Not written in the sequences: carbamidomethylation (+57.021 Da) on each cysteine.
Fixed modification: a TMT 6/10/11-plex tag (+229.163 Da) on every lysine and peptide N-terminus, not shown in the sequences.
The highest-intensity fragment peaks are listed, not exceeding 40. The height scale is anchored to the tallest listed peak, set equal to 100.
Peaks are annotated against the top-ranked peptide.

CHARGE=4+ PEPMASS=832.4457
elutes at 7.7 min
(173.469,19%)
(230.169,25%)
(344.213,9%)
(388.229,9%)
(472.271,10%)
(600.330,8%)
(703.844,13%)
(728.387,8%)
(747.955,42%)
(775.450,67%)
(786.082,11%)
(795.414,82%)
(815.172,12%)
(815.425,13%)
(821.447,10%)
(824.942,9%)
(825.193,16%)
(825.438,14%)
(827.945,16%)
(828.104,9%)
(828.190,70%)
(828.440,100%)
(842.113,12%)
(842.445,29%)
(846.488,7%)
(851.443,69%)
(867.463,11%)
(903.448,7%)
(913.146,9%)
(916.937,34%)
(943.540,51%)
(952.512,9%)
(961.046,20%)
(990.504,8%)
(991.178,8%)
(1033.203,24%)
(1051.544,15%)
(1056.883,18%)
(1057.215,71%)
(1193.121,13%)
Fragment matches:
- 828.440: p-NH3++++ 13C
- 795.414: b18+++
- 828.190: p-NH3++++
- 851.443: b20+++
- 775.450: y5
- 943.540: y7
- 747.955: y10++
- 916.937: b15++
- 230.169: cleaved tag
- 961.046: y14++
- 827.945: p-H2O++++
- 703.844: b11++
- 815.425: b5
- 472.271: b2
- 344.213: b1
- 952.512: y23+++
- 388.229: y5++
- 728.387: b4
- 600.330: b3
- 846.488: y6
Best match: NQQQSSSSSSRPSQNPPKPAPSSQK
Est. probability: 90%
Formula: C130[13C]12H235N40[15N]3O48 | Calculated mass: 3325.7583 Da | Precursor mass error: -1.4 ppm | Intensity explained: 67% | Bond coverage: 10 of 24 | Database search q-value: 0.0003 | Protein: Putative signal recognition particle protein (CTHT_0006870, G0RYJ0) | Location: 37-61 | Residues whose order the peaks leave open: S6-R11, P12-N15, P16-K18, P21-K25

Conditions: Organism of origin: Thermochaetoides thermophila. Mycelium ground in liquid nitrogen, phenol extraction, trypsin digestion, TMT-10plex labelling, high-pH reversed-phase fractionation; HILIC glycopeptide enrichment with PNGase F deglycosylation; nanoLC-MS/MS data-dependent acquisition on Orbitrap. The digest was prepared with trypsin. The mass spectrometer used was Q Exactive Plus, with HCD as the fragmentation method.